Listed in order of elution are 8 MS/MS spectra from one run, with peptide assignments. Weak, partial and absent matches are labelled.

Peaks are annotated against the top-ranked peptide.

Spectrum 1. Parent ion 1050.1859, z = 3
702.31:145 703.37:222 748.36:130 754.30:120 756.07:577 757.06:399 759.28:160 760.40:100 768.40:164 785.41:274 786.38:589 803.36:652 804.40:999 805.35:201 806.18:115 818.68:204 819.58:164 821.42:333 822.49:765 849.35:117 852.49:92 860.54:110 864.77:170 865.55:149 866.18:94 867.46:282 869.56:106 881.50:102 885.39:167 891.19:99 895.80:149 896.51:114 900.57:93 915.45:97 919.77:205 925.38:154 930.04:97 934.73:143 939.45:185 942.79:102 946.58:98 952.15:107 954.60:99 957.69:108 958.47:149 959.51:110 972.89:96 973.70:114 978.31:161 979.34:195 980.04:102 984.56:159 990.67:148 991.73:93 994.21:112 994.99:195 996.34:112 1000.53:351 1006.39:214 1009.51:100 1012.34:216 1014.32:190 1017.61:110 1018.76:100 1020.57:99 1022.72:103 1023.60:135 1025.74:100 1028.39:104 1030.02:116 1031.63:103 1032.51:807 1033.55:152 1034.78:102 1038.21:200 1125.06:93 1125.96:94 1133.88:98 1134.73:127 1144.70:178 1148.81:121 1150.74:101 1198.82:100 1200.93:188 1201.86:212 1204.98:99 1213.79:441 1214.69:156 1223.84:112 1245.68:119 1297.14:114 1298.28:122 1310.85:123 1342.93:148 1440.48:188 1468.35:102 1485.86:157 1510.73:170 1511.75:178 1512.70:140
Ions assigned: b15^2+ 818.68 | y8 881.50 | b19^2+ or y28^3+ 1012.34 | y22^2+ 1213.79 | y24^2+ 1310.85 | b27^2+ 1440.48 | y27^2+ 1468.35
Call: IVVTDGHPLEGYKEPC[Carbamidomethyl]GGLEDAVNEAKHL as its M+1 isotope, probability 0.80
Measured neutral mass: 3147.536 Da (M+1 peak)

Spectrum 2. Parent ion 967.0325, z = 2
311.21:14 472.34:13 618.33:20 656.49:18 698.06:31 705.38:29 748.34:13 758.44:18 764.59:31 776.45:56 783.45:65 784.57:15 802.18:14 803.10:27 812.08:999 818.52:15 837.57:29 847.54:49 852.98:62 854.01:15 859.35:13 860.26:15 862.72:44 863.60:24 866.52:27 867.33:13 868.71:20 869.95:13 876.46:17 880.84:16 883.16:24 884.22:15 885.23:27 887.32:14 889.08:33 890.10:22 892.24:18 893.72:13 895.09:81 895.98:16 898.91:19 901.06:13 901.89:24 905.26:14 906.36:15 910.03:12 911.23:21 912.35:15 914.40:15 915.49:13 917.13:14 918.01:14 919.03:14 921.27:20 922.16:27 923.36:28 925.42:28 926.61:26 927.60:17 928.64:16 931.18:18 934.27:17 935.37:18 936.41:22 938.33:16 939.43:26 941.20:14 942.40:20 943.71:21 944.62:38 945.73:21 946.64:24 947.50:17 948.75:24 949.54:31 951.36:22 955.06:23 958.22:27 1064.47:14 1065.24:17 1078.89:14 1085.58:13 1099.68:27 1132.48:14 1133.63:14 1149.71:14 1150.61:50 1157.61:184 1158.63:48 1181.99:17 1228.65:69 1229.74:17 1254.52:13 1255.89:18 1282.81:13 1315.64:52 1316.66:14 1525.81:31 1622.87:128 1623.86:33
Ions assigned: b7 618.33 | b8 705.38 | b9 776.45 | y7 783.45 | y7 M+1 784.57 | y15^2+ 812.08 | y16^2+ 847.54 | b17^2+ 852.98 | y17^2+ 883.16 | y8 946.64 | y8 M+1 947.50 | b12 1150.61 | y10 1157.61 | y10 M+1 1158.63 | y11 1228.65 | y11 M+1 1229.74 | y12 1315.64 | y12 M+1 1316.66 | y14 1525.81 | y15 1622.87 | y15 M+1 1623.86
Call: PAAAPPLSAPNYPTISRPL, probability 0.99
Theoretical neutral mass: 1932.0469 Da | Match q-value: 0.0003 | Source protein: Fibulin-5 (FBLN5, Q9UBX5) | Species: Homo sapiens | Measured neutral mass: 1932.050 Da | Order taken from the database: P1-A2, P6-L7, P10-N11, P13-R17, P18-L19

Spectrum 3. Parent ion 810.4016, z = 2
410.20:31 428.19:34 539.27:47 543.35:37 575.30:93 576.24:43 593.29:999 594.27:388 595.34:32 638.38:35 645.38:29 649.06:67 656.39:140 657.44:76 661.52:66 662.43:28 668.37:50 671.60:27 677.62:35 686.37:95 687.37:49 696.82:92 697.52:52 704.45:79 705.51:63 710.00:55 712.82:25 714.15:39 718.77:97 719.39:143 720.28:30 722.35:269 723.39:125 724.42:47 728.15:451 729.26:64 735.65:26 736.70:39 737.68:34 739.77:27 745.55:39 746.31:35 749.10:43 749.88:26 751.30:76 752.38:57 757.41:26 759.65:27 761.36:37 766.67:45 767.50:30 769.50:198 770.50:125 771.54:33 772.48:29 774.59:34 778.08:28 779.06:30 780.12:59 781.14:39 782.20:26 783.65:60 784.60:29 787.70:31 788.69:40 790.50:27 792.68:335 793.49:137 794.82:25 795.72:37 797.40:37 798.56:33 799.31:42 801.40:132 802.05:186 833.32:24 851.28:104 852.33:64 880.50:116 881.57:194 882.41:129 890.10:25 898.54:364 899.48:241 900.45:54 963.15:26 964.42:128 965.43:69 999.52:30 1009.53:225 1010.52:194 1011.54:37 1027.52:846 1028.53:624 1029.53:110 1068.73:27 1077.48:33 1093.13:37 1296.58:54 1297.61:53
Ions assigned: b5 543.35 | y6-18 575.30 | y6 593.29 | y6 M+1 594.27 | b6-18 638.38 | b6 656.39 | b6 M+1 657.44 | y7 722.35 | y7 M+1 723.39 | b14^2+ 728.15 | b7 769.50 | b7 M+1 770.50 | precursor-18^2+ 801.40 | y8-18 833.32 | y8 851.28 | y8 M+1 852.33 | b8-18 880.50 | b8-17 881.57 | b8-17 M+1 882.41 | b8 898.54 | b8 M+1 899.48 | y9 964.42 | y9 M+1 965.43 | b9-18 1009.53 | b9 1027.52 | b9 M+1 1028.53 | y10 1077.48 | b12 1296.58 | b12 M+1 1297.61
Call: EGRLSLLEEPGN[Deamidated]GTF, probability 0.95
Theoretical neutral mass: 1618.7839 Da | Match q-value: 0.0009 | Source protein: Polymeric immunoglobulin receptor (PIGR, P01833) | Species: Homo sapiens | Measured neutral mass: 1618.789 Da | Order taken from the database: E1-S5, P10-N12, G13-T14

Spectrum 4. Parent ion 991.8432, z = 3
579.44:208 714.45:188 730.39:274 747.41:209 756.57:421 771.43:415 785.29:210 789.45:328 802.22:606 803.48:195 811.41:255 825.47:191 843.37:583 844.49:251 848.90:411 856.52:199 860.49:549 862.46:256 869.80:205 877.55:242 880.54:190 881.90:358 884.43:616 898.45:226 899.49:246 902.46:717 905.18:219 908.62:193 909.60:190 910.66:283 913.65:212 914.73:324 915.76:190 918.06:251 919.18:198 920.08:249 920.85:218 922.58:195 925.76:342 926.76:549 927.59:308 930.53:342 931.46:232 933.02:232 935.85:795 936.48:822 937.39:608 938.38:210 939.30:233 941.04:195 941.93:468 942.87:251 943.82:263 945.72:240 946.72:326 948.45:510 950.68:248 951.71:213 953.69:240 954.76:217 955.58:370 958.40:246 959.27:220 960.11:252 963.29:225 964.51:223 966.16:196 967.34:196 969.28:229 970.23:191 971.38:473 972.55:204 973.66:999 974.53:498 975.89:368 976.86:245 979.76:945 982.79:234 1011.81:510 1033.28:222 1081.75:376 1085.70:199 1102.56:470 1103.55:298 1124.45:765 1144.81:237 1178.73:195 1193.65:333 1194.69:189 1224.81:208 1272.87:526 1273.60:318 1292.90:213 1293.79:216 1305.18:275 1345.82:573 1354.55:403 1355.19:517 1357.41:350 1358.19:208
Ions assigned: b11^2+ 579.44 | y6 714.45 | b14^2+ 756.57 | y7 or b8 811.41 | b16^2+ or b24^3+ 862.46 | b17^2+ 935.85 | b19^2+ 1033.28 | b20^2+ 1081.75 | y10 1102.56 | y10 M+1 1103.55 | b22^2+ 1178.73 | y22^2+ 1273.60 | b24^2+ 1292.90 | b25^2+ 1357.41
Call: GAVAKVREAFQPQEPDFPPPPPDLEQL as its M+1 isotope, probability 0.90
Theoretical neutral mass: 2971.5080 Da | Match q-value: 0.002 | Source protein: Vinculin (VCL, P18206) | Species: Homo sapiens | Measured neutral mass: 2972.508 Da (M+1 peak) | Order taken from the database: G1-K5, V6-Q11, P12-E14, P15-F17, D23-L24, Q26-L27

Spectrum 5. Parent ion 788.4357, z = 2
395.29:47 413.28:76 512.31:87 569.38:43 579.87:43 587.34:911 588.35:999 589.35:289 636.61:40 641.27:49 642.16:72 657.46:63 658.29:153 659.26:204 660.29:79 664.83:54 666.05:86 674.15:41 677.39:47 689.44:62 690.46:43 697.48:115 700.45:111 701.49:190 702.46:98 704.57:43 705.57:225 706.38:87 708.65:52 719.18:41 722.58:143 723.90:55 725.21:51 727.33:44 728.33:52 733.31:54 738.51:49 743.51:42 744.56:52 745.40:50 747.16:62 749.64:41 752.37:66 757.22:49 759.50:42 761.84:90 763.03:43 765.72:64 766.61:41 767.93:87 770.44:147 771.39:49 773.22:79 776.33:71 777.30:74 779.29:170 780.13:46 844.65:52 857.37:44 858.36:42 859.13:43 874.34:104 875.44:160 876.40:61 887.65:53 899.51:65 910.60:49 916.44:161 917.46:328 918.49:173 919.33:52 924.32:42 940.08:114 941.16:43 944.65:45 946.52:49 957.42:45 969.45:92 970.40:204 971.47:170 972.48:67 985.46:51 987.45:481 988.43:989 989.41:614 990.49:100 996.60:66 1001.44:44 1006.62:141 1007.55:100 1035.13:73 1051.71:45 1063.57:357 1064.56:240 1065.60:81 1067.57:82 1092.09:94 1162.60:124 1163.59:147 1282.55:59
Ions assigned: b4 413.28 | b5 512.31 | b6 569.38 | y6-18 641.27 | y6 659.26 | y6 M+1 660.29 | b9 916.44 | y9 1006.62 | y9 M+1 1007.55 | y10 1063.57 | y10 M+1 1064.56 | y11 1162.60
Call: EVAIVGPIHPGMELL as its M+1 isotope, probability 0.99
Theoretical neutral mass: 1573.8538 Da | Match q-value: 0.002 | Source protein: Protocadherin Fat 2 (FAT2, Q9NYQ8) | Species: Homo sapiens | Measured neutral mass: 1574.857 Da (M+1 peak) | Order taken from the database: E1-I4, P7-H9, P10-L15

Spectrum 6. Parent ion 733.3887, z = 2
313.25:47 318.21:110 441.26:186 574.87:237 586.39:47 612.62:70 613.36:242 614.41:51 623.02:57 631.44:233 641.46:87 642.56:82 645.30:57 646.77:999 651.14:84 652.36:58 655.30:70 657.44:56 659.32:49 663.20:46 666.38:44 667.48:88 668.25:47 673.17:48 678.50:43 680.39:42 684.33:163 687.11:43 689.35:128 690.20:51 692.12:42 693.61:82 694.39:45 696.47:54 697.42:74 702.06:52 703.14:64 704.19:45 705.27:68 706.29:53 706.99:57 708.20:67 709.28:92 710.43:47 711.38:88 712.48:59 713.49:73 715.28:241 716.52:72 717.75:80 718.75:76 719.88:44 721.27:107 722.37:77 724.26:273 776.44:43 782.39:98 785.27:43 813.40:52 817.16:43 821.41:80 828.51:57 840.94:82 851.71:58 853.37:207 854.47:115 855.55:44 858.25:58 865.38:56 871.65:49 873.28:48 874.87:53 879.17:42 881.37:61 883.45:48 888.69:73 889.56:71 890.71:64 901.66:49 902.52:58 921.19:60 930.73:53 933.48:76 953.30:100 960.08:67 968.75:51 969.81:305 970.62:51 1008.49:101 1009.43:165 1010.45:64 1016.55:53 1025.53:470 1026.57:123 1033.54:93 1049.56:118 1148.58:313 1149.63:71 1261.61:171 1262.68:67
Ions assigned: b3 313.25 | y2 318.21 | b4 441.26 | y5 613.36 | y5 M+1 614.41 | b6 667.48 | y6 684.33 | precursor-18^2+ 724.26 | b7 782.39 | b8 853.37 | b8 M+1 854.47 | b9-17 933.48 | y9 1025.53 | y9 M+1 1026.57 | b10 1049.56 | b11 1148.58 | b11 M+1 1149.63 | b12 1261.61 | b12 M+1 1262.68
Call: AQIQPEDAPVVLW, probability 0.99
Theoretical neutral mass: 1464.7613 Da | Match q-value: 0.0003 | Source protein: Probable serine carboxypeptidase CPVL (CPVL, Q9H3G5) | Species: Homo sapiens | Measured neutral mass: 1464.763 Da | Order taken from the database: A1-I3, P5-E6, P9-V10

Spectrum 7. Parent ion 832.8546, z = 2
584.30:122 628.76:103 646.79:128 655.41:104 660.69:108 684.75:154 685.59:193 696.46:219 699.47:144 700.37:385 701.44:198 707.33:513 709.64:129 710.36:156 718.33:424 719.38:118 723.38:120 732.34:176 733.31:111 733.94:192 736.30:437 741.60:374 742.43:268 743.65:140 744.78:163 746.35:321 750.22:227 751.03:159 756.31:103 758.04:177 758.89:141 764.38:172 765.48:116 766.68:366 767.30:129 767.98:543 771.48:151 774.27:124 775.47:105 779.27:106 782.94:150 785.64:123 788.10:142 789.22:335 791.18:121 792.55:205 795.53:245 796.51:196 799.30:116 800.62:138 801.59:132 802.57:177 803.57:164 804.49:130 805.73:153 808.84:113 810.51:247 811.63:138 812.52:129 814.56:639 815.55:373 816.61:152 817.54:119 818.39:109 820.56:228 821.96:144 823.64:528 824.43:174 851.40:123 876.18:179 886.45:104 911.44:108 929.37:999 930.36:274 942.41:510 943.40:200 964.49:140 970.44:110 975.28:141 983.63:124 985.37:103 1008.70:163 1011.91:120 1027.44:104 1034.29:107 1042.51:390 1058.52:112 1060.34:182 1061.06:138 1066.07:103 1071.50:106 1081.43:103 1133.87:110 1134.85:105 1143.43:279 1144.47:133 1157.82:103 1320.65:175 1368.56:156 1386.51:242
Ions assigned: y5 584.30 | y6 699.47 | b7-18 718.33 | b7-18 M+1 719.38 | b7 736.30 | y7 814.56 | y7 M+1 815.55 | precursor-18^2+ 823.64 | b8 851.40 | y8 929.37 | y8 M+1 930.36 | y9 1042.51 | b10 1081.43 | y10 1143.43 | y10 M+1 1144.47 | b13-18 1368.56 | b13 1386.51
Call: SFDATTLDDN[Deamidated]GTM[Oxidation]LF, probability 0.98
Theoretical neutral mass: 1663.6923 Da | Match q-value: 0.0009 | Source protein: Hemopexin (HPX, P02790) | Species: Homo sapiens | Measured neutral mass: 1663.695 Da | Order taken from the database: S1-T5, G11-M13, L14-F15

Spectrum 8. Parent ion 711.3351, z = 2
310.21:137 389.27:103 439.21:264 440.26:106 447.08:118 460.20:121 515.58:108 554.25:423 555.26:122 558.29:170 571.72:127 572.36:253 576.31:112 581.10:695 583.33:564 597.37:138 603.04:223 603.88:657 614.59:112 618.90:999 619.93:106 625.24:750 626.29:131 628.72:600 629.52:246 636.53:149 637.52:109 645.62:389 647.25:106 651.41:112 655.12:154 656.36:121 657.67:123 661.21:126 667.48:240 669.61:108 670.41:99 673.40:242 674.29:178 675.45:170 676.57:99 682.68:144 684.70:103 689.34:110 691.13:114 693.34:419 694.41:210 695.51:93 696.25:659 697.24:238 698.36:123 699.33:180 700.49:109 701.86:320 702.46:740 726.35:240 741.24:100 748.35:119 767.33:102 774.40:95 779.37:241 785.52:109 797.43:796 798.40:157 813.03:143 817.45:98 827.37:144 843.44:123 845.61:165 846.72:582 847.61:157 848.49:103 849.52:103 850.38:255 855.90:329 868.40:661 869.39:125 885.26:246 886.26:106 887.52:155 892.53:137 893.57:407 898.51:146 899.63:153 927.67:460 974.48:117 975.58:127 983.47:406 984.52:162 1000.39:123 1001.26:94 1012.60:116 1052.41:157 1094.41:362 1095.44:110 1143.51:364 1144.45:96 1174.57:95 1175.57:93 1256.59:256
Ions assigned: b3-18 310.21 | y3 439.21 | y3 M+1 440.26 | y4 554.25 | y4 M+1 555.26 | y5 625.24 | y5 M+1 626.29 | y6 696.25 | y6 M+1 697.24 | precursor-18^2+ 702.46 | b7 726.35 | y7 767.33 | b8-18 779.37 | b8 797.43 | b8 M+1 798.40 | b9 868.40 | b9 M+1 869.39 | b10 983.47 | b10 M+1 984.52 | y10 1094.41 | y10 M+1 1095.44 | b11 1143.51 | b11 M+1 1144.45 | b12 1256.59
Call: LTLPDDAAADC[Carbamidomethyl]LF, probability 0.99
Theoretical neutral mass: 1420.6544 Da | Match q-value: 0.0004 | Source protein: Putative hydrolase DDAH2 (DDAH2, O95865) | Species: Homo sapiens | Measured neutral mass: 1420.656 Da | Order taken from the database: L1-L3, P4-D6

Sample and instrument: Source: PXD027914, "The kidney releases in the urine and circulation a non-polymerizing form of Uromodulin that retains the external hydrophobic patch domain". The sample under study is from Homo sapiens. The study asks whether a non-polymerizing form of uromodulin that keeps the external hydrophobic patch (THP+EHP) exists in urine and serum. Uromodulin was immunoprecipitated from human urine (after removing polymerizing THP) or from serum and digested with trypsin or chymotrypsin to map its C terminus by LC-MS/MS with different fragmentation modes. Conditions of this sample: method: Orbitrap Fusion Lumos, chymotrypsin digest, CID. The digest was prepared with chymotrypsin. Ions fragmented via CID. Low-resolution MS/MS; allow 0.5 m/z on fragment masses.